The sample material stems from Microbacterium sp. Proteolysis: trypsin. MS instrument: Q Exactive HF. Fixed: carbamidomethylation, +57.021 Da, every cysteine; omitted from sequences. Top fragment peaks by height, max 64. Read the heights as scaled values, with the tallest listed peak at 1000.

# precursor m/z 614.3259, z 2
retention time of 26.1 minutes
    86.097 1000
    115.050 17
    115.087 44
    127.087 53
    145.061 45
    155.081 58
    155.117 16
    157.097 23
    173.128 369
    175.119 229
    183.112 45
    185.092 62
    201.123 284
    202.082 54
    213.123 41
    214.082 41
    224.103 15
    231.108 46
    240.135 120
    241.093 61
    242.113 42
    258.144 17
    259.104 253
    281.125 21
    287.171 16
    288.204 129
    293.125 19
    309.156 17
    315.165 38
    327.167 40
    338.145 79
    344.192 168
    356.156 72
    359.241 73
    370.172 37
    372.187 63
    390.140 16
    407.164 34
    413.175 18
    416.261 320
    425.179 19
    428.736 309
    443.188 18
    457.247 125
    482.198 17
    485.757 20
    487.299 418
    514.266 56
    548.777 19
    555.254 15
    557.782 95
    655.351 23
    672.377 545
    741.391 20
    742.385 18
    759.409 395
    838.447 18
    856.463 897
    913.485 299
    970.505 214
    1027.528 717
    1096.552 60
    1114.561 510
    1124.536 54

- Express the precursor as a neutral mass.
  In daltons, 1226.637, from (m/z − 1.00728) × 2.

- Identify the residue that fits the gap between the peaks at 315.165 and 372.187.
  The spacing comes out at 57.022. That corresponds to glycine (G), residue mass 57.021.

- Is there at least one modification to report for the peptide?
  No modification to report.

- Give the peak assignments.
  175.119: y(1) +R, 288.204: y(2) +L, 359.241: y(3) +A, 416.261: y(4) +G, 487.299: y(5) +A, 672.377: y(7) +GQ, 759.409: y(8) +S, 856.463: y(9) +P, 428.736: y(9)++, 913.485: y(10) +G, 457.247: y(10)++, 970.505: y(11) +G, 485.757: y(11)++, 1027.528: y(12) +G, 514.266: y(12)++, 1114.561: y(13) +S, 557.782: y(13)++, 201.123: b(2) +IS, 258.144: b(3) +G, 315.165: b(4) +G, 372.187: b(5) +G, 655.351: y(7)-NH3, 742.385: y(8)-NH3, 838.447: y(9)-H2O, 1096.552: y(13)-H2O, 548.777: y(13)-H2O++, 183.112: b(2)-H2O, 240.135: b(3)-H2O, 173.128: a(2), 287.171: a(4), 344.192: a(5), 115.050: internal GG, 127.087: internal GP-CO, 145.061: internal SG, 155.081: internal GP, 157.097: internal PS-CO, 185.092: internal PS, 202.082: internal SGG, 224.103: internal GPS-H2O, 242.113: internal GPS, 259.104: internal SGGG, 370.172: internal PSGQ, 86.097: imm. L/I

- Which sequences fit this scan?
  {"ISGGGPSGQAGALR": 0.99}

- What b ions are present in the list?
  b2, b3, b4 and b5.